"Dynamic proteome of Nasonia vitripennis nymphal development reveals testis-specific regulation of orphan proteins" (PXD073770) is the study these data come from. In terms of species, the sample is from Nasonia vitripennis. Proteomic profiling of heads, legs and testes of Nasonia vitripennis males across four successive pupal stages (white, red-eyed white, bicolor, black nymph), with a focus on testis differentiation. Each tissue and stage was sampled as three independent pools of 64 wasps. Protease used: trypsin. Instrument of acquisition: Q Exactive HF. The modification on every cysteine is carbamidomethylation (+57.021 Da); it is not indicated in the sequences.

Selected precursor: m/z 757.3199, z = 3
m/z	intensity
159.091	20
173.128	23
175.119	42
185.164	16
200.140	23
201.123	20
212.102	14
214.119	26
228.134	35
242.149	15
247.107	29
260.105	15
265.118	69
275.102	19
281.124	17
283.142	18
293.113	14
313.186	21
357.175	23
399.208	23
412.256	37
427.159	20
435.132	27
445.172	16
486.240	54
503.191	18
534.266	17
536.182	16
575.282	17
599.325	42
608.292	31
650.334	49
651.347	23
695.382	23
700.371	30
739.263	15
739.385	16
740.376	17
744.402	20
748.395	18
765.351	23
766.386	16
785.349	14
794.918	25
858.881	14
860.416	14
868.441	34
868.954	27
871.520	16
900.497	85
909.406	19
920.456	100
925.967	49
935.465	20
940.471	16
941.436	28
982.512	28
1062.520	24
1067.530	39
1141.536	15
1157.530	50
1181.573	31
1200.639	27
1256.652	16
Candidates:
* EYCTM(+15.99)CDLNFYGTLSSHR	90%
Calculated mass: 2268.9238 Da
Precursor error: +6.2 ppm
Intensity explained: 36%
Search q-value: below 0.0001
Neutral mass: 2268.938 Da
Order taken from the database: E1-Y2, C6-L8, Y11-G12, S16-H17
Interpreted peaks: 175.119 -> y1 | 265.118 -> a2 | 275.102 -> b2-H2O | 293.113 -> b2 | 399.208 -> y3 | 435.132 -> b3-H2O | 486.240 -> y4 | 503.191 -> int CDLN | 534.266 -> y9++ | 536.182 -> b4-H2O | 599.325 -> y5 | 700.371 -> y6 | 739.385 -> y7-H2O | 740.376 -> y7-NH3 | 785.349 -> y13++ | 858.881 -> y14++ | 909.406 -> y15++ | 920.456 -> y8 | 1067.530 -> y9 | 1181.573 -> y10